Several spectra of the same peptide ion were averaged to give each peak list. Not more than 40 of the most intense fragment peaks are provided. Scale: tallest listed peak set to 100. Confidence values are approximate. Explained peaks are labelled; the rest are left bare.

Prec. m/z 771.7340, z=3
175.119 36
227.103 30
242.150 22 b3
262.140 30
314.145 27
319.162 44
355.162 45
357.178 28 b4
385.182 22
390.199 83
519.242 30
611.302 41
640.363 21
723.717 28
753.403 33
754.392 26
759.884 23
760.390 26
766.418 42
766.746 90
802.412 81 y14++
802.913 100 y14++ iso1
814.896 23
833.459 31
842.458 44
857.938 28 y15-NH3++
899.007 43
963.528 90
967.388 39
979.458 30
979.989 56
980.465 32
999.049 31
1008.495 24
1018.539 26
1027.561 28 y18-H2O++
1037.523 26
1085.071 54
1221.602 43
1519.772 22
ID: AGLDPKQPPKTWQDLADYAAK (confidence 60%)

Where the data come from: The sample analysed here came from Escherichia coli. MS/MS fragmentation: HCD.